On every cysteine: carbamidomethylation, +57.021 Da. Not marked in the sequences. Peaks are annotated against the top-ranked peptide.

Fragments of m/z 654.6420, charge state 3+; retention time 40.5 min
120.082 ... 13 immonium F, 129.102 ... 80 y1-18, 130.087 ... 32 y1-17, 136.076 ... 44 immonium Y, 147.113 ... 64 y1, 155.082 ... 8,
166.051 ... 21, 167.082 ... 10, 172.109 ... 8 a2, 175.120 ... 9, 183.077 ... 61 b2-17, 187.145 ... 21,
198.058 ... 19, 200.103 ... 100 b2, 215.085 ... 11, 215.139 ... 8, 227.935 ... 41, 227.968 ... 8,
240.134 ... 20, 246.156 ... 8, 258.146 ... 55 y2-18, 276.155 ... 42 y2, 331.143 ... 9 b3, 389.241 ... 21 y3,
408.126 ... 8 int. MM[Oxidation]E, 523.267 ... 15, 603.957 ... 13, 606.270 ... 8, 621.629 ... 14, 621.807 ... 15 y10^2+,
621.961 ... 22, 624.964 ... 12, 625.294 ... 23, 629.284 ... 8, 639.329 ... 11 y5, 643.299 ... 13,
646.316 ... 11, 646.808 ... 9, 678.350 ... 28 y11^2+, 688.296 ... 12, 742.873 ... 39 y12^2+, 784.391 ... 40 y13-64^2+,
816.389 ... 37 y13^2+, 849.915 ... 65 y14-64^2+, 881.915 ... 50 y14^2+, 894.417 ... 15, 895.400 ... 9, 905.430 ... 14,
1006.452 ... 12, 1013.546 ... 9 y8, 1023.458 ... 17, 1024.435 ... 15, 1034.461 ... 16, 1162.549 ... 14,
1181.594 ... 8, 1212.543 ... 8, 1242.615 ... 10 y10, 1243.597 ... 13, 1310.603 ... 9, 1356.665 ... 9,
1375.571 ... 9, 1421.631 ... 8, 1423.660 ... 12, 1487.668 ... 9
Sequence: AQMM[Oxidation]ELNDRFASYIEK [0.99]
Calculated mass: 1960.9023 Da; Precursor error: +1.0 ppm; Intensity explained: 61%; Backbone bonds with an ion: 10 of 15; Order taken from the database: A1-Q2, N7-D8, R9-A11, S12-Y13

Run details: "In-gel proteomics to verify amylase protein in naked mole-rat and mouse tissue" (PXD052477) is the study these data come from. Species in the dataset: Mus musculus and Heterocephalus glaber. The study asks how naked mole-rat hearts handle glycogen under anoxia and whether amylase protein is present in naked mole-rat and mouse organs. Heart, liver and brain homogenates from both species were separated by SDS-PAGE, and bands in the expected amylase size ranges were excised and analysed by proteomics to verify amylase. Sample conditions: extract: in-gel tryptic digest. Proteins were cut into peptides with trypsin. The fragmentation method was HCD, and the measurements were made on Orbitrap Exploris 480.